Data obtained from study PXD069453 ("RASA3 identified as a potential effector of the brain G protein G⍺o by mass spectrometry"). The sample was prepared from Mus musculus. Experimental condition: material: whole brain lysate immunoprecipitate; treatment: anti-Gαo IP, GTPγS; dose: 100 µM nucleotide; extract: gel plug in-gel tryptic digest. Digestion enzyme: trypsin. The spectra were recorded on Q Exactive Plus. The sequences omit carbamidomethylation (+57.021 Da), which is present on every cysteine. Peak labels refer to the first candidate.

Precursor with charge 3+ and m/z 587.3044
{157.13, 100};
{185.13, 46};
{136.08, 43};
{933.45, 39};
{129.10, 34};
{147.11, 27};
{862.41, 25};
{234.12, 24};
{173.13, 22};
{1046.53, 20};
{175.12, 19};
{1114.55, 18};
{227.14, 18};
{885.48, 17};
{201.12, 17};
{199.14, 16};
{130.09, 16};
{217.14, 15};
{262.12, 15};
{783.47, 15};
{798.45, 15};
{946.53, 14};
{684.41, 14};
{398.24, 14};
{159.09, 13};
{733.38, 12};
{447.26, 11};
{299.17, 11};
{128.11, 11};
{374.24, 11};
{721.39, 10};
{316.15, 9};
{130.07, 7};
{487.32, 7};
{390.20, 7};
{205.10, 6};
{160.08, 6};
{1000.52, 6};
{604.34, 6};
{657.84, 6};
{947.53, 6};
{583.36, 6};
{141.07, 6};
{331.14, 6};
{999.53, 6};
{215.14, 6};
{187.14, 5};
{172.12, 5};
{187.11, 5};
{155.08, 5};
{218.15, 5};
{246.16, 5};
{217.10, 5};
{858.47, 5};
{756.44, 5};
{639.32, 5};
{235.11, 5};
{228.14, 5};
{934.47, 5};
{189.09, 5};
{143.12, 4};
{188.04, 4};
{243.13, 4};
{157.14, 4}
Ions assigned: 129.10 y1-H2O, 130.09 y1-NH3, 147.11 y1, 157.13 a2, 185.13 b2, 299.17 b3, 316.15 int. SLD, 374.24 y3, 487.32 y4, 657.84 y12 2+, 798.45 y7, 885.48 y8, 999.53 y9, 1114.55 y10
Top candidate: ALNFSLDNSSSHLNLK
Estimated probability: 0.99
Mods: none; Calculated mass: 1758.8901 Da; Mass error: +0.7 ppm; Share of listed intensity explained: 37%; Cleavages seen: 10 of 15; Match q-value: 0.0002; Measured neutral mass: 1758.891 Da; Stretches of unproven order: A1-L2, S5-L6, S10-H12, N14-L15